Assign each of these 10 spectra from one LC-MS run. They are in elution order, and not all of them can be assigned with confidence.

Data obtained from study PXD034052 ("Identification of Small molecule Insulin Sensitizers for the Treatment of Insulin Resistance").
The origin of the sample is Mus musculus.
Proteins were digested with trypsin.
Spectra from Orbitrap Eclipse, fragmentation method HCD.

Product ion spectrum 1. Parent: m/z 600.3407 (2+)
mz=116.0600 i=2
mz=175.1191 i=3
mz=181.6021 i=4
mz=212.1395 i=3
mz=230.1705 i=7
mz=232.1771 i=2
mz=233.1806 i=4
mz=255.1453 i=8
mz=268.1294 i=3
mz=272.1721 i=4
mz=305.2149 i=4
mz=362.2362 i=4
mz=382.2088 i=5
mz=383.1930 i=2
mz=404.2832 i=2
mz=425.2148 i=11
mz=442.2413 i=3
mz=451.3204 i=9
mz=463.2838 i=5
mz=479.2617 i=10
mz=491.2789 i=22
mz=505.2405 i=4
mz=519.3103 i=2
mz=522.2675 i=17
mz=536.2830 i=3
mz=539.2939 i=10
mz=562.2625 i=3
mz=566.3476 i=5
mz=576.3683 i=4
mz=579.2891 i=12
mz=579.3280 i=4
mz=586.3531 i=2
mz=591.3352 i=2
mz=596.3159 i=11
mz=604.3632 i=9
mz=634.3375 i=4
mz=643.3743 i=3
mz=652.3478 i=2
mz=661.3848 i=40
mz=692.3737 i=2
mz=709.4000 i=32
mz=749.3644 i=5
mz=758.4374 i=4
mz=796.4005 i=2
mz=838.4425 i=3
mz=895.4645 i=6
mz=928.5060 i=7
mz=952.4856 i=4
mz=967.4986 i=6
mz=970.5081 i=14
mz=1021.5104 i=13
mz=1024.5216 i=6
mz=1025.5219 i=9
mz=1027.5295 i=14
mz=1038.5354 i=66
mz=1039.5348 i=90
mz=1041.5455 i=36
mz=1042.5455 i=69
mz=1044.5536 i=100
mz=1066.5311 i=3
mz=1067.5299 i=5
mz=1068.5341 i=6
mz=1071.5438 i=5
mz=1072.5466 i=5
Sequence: (+304.21)-GEIGPP(+15.99)GPR
Confidence in the match: 0.75
Identified fragments: y1 +R 175.12; y2 +P 272.17; y4 +P(+15.99)G 442.24; y5 +P 539.29; y6 +G 596.32; y7 +I 709.40; y8 +E 838.44; b1 +(+304.21)-G 362.24; b2 +E 491.28; b3 +I 604.36; b4 +G 661.38; b5 +P 758.44; b7 +P(+15.99)G 928.51; y2-NH3 255.15; y4-NH3 425.21; y5-NH3 522.27; y6-NH3 579.29; y7-NH3 692.37; b3-H2O 586.35; b4-H2O 643.37; a2 463.28; a3 576.37; precursor-H2O(2+) 591.34; internal GPP(+15.99) 268.13; tag ion 305.21

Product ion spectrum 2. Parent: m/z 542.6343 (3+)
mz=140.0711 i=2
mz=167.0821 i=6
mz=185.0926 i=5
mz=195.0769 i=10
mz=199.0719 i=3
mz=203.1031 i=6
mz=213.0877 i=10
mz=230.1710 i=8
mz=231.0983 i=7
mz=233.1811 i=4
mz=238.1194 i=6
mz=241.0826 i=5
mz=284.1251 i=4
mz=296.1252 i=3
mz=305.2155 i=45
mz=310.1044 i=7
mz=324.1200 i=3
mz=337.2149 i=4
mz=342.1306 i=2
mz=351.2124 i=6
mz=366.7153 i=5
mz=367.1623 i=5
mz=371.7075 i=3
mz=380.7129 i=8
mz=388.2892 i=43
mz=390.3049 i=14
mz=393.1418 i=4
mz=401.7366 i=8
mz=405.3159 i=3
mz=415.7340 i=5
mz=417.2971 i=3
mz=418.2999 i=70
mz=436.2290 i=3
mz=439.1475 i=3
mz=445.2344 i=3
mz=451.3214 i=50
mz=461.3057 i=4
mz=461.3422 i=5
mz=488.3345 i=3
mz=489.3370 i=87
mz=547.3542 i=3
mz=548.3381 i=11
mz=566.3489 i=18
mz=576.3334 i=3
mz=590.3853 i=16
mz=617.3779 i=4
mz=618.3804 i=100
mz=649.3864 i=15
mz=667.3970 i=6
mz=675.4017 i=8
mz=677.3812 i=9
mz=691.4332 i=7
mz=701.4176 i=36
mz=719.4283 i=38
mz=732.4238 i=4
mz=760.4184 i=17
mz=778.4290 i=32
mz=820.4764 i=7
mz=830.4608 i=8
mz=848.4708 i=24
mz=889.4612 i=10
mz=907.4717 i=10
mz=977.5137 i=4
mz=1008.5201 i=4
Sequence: (+304.21)-LAETEET(-18.01)DK(+304.21)
Confidence in the match: 0.85
Identified fragments: y1 +K(+304.21) 451.32; y2 +D 566.35; y3 +T(-18.01) 649.39; y4 +E 778.43; y5 +E 907.47; y6 +T 1008.52; b1 +(+304.21)-L 418.30; b2 +A 489.34; b3 +E 618.38; b4 +T 719.43; b5 +E 848.47; b6 +E 977.51; y2-H2O 548.34; y4-H2O 760.42; y4-H2O(2+) 380.71; y5-H2O 889.46; y5-H2O(2+) 445.23; b4-H2O 701.42; b5-H2O 830.46; a1 390.30; a2 461.34; a3 590.39; a4 691.43; a5 820.48; internal ET(-18.01)-CO 185.09; internal ET(-18.01)-H2O 195.08; internal T(-18.01)D 199.07; internal ET-CO 203.10; internal ET(-18.01) 213.09; internal ET 231.10; internal EET(-18.01)-H2O 324.12; internal EET(-18.01) 342.13; tag ion 305.22

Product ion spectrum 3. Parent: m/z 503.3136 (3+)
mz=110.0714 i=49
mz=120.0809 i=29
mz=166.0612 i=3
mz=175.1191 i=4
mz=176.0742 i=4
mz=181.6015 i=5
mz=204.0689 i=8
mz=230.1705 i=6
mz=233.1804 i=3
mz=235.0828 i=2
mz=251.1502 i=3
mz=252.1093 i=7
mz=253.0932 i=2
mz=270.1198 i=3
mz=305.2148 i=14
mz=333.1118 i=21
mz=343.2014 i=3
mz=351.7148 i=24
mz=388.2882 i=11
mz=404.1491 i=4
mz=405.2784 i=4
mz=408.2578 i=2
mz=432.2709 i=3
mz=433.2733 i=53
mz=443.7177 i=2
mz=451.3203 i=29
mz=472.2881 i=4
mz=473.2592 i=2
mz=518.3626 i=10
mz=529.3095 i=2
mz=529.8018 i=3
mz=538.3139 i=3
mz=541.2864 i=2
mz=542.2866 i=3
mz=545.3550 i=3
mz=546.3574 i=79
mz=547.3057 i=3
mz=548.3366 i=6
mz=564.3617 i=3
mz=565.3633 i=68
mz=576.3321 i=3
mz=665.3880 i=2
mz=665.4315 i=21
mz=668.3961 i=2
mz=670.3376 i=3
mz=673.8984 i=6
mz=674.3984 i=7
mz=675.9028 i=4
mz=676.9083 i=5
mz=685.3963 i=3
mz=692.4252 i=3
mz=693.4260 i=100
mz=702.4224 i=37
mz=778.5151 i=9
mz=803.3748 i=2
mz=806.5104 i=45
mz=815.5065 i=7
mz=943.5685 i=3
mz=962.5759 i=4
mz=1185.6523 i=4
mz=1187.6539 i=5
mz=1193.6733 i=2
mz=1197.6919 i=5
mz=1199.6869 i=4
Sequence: (+304.21)-QLFIHNK(+304.21)
Confidence in the match: 0.99
Identified fragments: y1 +K(+304.21) 451.32; y2 +N 565.36; y3 +H 702.42; y3(2+) 351.71; y4 +I 815.51; y4(2+) 408.26; y5 +F 962.58; b1 +(+304.21)-Q 433.27; b2 +L 546.36; b3 +F 693.43; b4 +I 806.51; b5 +H 943.57; b5(2+) 472.29; b6(2+) +N 529.31; y2-NH3 548.34; y3-NH3 685.40; y3-NH3(2+) 343.20; a1 405.28; a2 518.36; a3 665.43; a4 778.52; internal IH 251.15; internal HN 252.11; immonium H 110.07; immonium F 120.08; tag ion 305.21

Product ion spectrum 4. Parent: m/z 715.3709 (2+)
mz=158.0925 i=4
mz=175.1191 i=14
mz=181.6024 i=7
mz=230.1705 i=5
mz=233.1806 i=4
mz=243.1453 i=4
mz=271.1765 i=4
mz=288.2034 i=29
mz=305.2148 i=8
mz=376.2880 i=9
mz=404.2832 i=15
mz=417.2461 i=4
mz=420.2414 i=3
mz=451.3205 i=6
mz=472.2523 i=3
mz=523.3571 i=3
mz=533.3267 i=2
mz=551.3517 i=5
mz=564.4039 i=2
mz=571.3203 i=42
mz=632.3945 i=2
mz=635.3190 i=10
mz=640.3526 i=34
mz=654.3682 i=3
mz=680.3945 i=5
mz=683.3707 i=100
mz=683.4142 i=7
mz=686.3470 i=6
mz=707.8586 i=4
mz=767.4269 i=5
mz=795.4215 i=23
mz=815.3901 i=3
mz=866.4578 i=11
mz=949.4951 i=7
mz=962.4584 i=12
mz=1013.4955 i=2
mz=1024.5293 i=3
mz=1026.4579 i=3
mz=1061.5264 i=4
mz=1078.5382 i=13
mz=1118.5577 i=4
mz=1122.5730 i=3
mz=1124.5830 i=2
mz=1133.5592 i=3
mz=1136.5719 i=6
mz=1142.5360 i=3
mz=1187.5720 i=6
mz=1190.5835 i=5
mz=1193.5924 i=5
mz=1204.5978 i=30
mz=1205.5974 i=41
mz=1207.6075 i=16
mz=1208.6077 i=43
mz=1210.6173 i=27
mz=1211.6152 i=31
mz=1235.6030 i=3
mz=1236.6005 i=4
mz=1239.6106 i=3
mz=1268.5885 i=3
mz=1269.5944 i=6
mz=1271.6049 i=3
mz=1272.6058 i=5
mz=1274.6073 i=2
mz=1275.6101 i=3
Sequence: (+304.21)-VFEDAM(+15.99)EIR
Confidence in the match: 0.99
Identified fragments: y1 +R 175.12; y2 +I 288.20; y3 +E 417.25; y5 +AM(+15.99) 635.32; y8 +FED 1026.46; b1 +(+304.21)-V 404.28; b2 +F 551.35; b3 +E 680.39; b4 +D 795.42; b5 +A 866.46; b6 +M(+15.99) 1013.50; b7 +E 1142.54; y1-NH3 158.09; y2-NH3 271.18; y5-CH4SO 571.32; y6-CH4SO 686.35; y7-CH4SO 815.39; y8-CH4SO 962.46; b6-CH4SO 949.50; b7-CH4SO 1078.54; a1 376.29; a2 523.36; a4 767.43; precursor-CH4SO(2+) 683.37; tag ion 305.21

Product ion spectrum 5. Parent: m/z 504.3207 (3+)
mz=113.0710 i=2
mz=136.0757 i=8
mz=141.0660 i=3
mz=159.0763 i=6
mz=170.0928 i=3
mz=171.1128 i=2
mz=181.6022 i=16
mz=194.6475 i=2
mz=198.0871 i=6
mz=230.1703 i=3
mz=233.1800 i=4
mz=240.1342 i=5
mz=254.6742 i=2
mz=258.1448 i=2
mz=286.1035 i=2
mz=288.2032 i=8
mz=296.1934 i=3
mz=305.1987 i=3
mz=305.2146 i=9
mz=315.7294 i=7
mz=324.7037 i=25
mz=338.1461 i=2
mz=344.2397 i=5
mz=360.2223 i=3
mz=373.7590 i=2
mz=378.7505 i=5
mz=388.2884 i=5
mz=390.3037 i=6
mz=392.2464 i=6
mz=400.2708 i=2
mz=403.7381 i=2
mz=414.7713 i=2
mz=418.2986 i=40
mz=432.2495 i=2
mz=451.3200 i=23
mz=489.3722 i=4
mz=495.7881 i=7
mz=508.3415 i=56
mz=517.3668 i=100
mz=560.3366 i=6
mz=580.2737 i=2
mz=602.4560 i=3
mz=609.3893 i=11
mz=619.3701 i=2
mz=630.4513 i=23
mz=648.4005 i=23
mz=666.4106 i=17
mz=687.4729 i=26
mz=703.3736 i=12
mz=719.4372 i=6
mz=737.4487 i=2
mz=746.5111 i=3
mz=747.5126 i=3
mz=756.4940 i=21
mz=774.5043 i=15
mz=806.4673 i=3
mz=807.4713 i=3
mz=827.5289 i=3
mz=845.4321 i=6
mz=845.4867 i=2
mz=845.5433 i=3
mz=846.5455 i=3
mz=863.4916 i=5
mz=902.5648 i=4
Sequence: (+304.21)-LVIGSAGTGK(+304.21)
Confidence in the match: 0.99
Identified fragments: y1 +K(+304.21) 451.32; y2 +G 508.34; y2(2+) 254.67; y3 +T 609.39; y3(2+) 305.20; y4 +G 666.41; y5 +A 737.45; b1 +(+304.21)-L 418.30; b2 +V 517.37; b3 +I 630.45; b4 +G 687.47; b5 +S 774.50; b6 +A 845.54; b7 +G 902.56; y3-H2O(2+) 296.19; y4-H2O 648.40; y4-H2O(2+) 324.70; y5-H2O 719.44; y5-H2O(2+) 360.22; y6-H2O 806.47; y6-H2O(2+) 403.74; y7-H2O 863.49; y7-H2O(2+) 432.25; b5-H2O 756.49; b6-H2O 827.53; a1 390.30; a2 489.37; a3 602.46; a5 746.51; internal SA-H2O 141.07; internal SA 159.08; internal IG 171.11; internal IGS-H2O 240.13; internal IGS 258.14; tag ion 305.21

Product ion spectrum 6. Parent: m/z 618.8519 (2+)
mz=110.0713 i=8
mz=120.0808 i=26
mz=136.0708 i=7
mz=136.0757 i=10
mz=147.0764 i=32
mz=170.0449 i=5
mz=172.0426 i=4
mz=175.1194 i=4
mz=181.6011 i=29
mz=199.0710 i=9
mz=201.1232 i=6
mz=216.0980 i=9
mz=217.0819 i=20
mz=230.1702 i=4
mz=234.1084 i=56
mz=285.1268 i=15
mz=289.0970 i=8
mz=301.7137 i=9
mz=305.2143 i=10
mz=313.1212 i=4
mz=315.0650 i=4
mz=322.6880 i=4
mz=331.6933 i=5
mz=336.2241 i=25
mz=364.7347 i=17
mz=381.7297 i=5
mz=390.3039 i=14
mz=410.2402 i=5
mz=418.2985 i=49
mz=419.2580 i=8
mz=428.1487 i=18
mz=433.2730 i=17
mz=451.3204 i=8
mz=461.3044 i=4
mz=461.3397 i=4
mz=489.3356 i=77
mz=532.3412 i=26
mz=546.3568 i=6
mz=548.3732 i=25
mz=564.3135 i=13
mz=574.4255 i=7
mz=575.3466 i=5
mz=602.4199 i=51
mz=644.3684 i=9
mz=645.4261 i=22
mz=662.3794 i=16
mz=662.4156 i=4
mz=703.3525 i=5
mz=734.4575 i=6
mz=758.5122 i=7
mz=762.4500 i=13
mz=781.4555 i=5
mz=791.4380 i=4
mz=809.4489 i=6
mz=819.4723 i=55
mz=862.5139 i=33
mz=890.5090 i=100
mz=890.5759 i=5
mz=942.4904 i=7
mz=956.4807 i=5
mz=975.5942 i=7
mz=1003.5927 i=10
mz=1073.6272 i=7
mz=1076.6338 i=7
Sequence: (+304.21)-IAIC(+57.02)GAISQ
Confidence in the match: 0.99
Identified fragments: y1 +Q 147.08; y2 +S 234.11; b1 +(+304.21)-I 418.30; b2 +A 489.34; b3 +I 602.42; b4 +C(+57.02) 762.45; b5 +G 819.47; b6 +A 890.51; b7 +I 1003.59; y2-H2O 216.10; y2-NH3 217.08; a1 390.30; a2 461.34; a3 574.43; a4 734.46; a6 862.51; a7 975.59; internal IS 201.12; internal C(+57.02)GA 289.10; tag ion 305.21

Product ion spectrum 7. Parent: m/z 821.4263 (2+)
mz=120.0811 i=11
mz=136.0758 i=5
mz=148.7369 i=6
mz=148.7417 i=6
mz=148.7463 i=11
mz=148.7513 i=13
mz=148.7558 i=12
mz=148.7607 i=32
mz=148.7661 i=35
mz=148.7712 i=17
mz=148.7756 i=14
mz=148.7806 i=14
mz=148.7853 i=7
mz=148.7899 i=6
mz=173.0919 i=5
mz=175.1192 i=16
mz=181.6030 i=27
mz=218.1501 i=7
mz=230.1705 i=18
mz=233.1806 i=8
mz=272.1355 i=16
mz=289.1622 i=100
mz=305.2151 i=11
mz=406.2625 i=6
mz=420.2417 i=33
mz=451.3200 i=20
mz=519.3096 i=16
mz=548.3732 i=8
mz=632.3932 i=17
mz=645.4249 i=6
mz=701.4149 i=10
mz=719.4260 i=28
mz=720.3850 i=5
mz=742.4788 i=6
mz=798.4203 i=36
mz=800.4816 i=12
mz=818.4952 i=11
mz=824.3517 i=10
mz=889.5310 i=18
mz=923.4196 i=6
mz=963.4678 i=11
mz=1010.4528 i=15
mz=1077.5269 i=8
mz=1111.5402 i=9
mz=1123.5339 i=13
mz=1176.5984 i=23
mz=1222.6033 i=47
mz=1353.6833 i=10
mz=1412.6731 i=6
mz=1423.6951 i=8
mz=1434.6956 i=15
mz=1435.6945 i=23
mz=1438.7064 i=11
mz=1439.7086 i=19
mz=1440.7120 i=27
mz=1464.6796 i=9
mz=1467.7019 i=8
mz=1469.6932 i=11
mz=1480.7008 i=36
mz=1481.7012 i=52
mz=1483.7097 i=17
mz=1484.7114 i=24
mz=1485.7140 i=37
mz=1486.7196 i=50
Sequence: (+304.21)-DVLSVAFS(+27.99)SDNR
Confidence in the match: 0.45
Also possible: (+304.21)-DVLSVAFSS(+27.99)DNR - 0.45
Localization is not certain.
Identified fragments for the leading candidate: y1 +R 175.12; y2 +N 289.16; y7 824.35; y8 +V 923.42; y9 +S 1010.45; y10 +L 1123.53; y11 +V 1222.60; b1 +(+304.21)-D 420.24; b2 +V 519.31; b3 +L 632.39; b4 +S 719.43; b5 +V 818.50; b6 +A 889.53; b10 1353.68; y2-NH3 272.14; b4-H2O 701.41; b5-H2O 800.48; immonium F 120.08; tag ion 305.22

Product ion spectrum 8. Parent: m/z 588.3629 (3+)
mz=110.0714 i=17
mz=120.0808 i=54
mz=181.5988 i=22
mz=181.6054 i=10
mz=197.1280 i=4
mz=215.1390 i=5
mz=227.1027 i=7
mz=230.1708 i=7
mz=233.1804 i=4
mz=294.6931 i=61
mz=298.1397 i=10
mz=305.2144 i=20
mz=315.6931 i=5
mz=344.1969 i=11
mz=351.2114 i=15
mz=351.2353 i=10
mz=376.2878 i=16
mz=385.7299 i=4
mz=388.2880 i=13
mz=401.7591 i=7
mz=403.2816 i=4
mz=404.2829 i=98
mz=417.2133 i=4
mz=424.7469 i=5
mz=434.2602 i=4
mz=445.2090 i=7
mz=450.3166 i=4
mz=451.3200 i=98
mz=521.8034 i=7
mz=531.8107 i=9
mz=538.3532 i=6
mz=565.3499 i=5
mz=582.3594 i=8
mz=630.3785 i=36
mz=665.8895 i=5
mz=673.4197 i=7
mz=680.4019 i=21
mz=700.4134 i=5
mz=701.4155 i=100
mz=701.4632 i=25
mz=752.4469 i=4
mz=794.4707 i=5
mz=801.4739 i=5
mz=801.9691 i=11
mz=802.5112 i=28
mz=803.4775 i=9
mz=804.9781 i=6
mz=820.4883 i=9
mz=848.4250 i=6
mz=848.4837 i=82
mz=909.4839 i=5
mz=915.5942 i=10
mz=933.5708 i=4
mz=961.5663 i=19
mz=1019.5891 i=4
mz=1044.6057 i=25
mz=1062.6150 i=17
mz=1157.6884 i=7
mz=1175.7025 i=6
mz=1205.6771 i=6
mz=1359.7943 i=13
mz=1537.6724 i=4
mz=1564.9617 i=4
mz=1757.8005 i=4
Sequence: (+304.21)-VPEAFLTLHK(+304.21)
Confidence in the match: 0.99
Identified fragments: y1 +K(+304.21) 451.32; y2(2+) +H 294.69; y3 +L 701.46; y3(2+) 351.24; y4 +T 802.51; y4(2+) 401.76; y5 +L 915.59; y9 1359.79; y9(2+) 680.40; b1 +(+304.21)-V 404.28; b3 +PE 630.38; b4 +A 701.42; b5 +F 848.48; b6 +L 961.57; b7 +T 1062.62; b8 +L 1175.70; b7-H2O 1044.61; b8-H2O 1157.69; a1 376.29; a4 673.42; a5 820.49; a6 933.57; precursor-H2O(3+) 582.36; internal LT-H2O 197.13; internal LT 215.14; internal PE 227.10; internal PEA 298.14; internal PEAF 445.21; immonium H 110.07; immonium F 120.08; tag ion 305.21

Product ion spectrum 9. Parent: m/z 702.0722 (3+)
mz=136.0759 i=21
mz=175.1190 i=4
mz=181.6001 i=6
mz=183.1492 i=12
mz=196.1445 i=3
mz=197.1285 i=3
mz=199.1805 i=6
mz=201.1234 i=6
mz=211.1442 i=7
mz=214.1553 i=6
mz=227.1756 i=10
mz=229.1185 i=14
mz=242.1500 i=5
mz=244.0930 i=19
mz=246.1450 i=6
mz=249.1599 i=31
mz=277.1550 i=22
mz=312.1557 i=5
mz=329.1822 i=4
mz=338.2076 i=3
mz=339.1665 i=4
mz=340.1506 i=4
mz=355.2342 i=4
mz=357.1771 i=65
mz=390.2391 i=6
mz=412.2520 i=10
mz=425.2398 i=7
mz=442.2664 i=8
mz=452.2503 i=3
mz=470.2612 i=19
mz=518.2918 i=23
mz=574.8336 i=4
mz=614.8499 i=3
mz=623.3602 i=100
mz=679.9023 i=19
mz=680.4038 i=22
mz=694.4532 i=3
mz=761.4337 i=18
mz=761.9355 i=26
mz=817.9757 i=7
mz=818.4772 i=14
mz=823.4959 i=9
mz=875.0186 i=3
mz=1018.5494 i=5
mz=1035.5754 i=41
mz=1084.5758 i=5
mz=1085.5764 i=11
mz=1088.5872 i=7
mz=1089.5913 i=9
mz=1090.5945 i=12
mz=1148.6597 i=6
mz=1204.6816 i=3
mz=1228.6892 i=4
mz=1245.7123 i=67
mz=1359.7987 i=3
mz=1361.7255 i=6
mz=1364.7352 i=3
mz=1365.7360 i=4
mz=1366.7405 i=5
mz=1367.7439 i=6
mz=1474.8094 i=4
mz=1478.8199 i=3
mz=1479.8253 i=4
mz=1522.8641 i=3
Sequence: LDQLIYIPLPDEK(+304.21)SR
Confidence in the match: 0.99
Identified fragments: y1 +R 175.12; y3 +K(+304.21)S 694.45; y4 +E 823.50; y4(2+) 412.25; y6 +PD 1035.58; y6(2+) 518.29; y7 +L 1148.66; y7(2+) 574.83; y8 +P 1245.71; y8(2+) 623.36; y9(2+) +I 679.90; y10(2+) +Y 761.43; y11(2+) +I 817.98; b2 +LD 229.12; b3 +Q 357.18; b4 +L 470.26; y6-NH3 1018.55; y8-NH3 1228.69; y8-NH3(2+) 614.85; b3-H2O 339.17; b3-NH3 340.15; b4-H2O 452.25; a2 201.12; a3 329.18; a4 442.27; internal IP-CO 183.15; internal LI-CO 199.18; internal IP 211.14; internal QL-CO 214.16; internal LI 227.18; internal QL 242.15; internal DQ 244.09; internal IY-CO 249.16; internal IY 277.16; internal QLI 355.23; internal LIY 390.24; immonium Y 136.08; y9(2+) isotope 680.40; y10(2+) isotope 761.94; y11(2+) isotope 818.48

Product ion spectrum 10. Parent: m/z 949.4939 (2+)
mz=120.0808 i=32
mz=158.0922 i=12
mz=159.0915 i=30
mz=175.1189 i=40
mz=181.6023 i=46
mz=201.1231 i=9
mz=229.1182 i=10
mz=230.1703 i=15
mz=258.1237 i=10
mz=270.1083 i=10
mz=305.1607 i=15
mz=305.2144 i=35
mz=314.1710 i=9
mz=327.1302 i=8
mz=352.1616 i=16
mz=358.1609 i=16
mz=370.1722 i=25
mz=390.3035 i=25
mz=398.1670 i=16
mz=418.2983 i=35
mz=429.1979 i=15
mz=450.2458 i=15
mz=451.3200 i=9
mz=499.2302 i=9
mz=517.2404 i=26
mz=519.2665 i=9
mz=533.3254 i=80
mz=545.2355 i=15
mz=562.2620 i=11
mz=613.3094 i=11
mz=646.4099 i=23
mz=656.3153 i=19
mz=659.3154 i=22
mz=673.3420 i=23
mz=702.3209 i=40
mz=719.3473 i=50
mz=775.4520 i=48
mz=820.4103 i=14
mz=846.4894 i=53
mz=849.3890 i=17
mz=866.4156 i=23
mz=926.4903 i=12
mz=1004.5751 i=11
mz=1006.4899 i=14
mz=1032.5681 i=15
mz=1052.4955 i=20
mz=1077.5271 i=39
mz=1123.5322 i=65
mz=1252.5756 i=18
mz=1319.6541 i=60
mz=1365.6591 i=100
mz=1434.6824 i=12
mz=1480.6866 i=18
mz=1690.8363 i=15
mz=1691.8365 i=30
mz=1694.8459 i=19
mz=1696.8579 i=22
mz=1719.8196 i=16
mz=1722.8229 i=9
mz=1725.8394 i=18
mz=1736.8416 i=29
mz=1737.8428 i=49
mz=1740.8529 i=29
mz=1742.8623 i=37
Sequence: (+304.21)-LDLEAWFPGS(+27.99)GAFR
Confidence in the match: 0.85
Identified fragments: y1 +R 175.12; y4 +GAF 450.25; y7 +PGS(+27.99) 719.35; y8 +F 866.42; y9 +W 1052.50; y10 +A 1123.53; y11 +E 1252.58; y12 +L 1365.66; y13 +D 1480.69; b1 +(+304.21)-L 418.30; b2 +D 533.33; b3 +L 646.41; b4 +E 775.45; b5 +A 846.49; b6 +W 1032.57; y1-NH3 158.09; y2-NH3 305.16; y7-NH3 702.32; y8-NH3 849.39; a1 390.30; a6 1004.58; internal DL-CO 201.12; internal DL 229.12; internal AW 258.12; internal PGS(+27.99) 270.11; internal LEA 314.17; internal PGS(+27.99)G 327.13; internal DLE 358.16; internal PGS(+27.99)GA 398.17; internal DLEA 429.20; internal PGS(+27.99)GAF 545.24; immonium F 120.08; immonium W 159.09; tag ion 305.21